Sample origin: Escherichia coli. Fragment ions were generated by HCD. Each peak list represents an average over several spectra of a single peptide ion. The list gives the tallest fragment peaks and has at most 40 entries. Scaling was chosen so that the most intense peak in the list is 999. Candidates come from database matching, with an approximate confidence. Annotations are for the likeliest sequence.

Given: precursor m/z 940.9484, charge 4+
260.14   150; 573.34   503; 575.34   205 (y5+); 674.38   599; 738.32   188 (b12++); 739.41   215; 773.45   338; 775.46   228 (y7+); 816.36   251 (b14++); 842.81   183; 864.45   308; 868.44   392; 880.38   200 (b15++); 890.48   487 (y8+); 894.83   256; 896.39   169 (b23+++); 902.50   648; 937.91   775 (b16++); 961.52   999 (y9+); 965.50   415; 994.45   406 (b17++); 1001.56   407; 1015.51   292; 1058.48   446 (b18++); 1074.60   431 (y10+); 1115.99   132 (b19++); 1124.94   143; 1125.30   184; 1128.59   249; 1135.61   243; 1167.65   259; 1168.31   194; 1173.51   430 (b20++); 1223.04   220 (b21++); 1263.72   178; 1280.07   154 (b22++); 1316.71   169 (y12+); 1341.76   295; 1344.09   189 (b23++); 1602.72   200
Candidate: MFNRPNRN(deam)DVDDGVQDIQN(deam)DVNQLADSLESVLK
Reliability: 0.30
Close rivals: MFN(deam)RPNRNDVDDGVQDIQN(deam)DVNQLADSLESVLK - 0.30; MFNRPN(deam)RNDVDDGVQDIQN(deam)DVNQLADSLESVLK - 0.30
The peaks do not settle the modification site.
Protein: Uncharacterized protein YgaM (ygaM, P0ADQ7); Protein's organism: Escherichia coli